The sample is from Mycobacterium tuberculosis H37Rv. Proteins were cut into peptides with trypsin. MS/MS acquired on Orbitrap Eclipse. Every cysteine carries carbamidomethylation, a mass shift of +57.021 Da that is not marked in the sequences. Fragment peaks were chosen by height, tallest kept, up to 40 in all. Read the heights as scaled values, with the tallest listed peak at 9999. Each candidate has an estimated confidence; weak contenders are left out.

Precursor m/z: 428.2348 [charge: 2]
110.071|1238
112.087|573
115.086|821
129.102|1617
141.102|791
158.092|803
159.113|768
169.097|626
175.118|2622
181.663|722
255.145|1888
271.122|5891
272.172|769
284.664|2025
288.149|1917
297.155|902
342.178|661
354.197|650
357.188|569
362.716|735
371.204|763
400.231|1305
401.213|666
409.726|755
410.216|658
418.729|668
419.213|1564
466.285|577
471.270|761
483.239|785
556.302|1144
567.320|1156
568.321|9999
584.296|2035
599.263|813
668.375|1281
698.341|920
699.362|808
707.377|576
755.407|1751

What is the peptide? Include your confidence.
MRPAQPR (confidence 99%)

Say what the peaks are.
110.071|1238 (unassigned)
112.087|573 (imm(R-NH3))
115.086|821 (unassigned)
129.102|1617 (unassigned)
141.102|791 (internal-PA-CO)
158.092|803 (y1-NH3)
159.113|768 (unassigned)
169.097|626 (internal-PA)
175.118|2622 (y1)
181.663|722 (unassigned)
255.145|1888 (y2-NH3)
271.122|5891 (b2-NH3)
272.172|769 (y2)
284.664|2025 (y5²⁺)
288.149|1917 (b2)
297.155|902 (internal-PAQ)
342.178|661 (unassigned)
354.197|650 (y6-NH3²⁺)
357.188|569 (unassigned)
362.716|735 (y6²⁺)
371.204|763 (unassigned)
400.231|1305 (y3)
401.213|666 (unassigned)
409.726|755 (unassigned)
410.216|658 (unassigned)
418.729|668 (unassigned)
419.213|1564 (unassigned)
466.285|577 (unassigned)
471.270|761 (y4)
483.239|785 (unassigned)
556.302|1144 (a5)
567.320|1156 (unassigned)
568.321|9999 (y5)
584.296|2035 (b5)
599.263|813 (unassigned)
668.375|1281 (unassigned)
698.341|920 (unassigned)
699.362|808 (unassigned)
707.377|576 (unassigned)
755.407|1751 (unassigned)

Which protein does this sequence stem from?
Calcium dodecin (secE2, Q6MX43), residues 65 to 71.

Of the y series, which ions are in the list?
y1, y2, y3, y4, y5 and y6.

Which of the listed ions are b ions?
b2 and b5.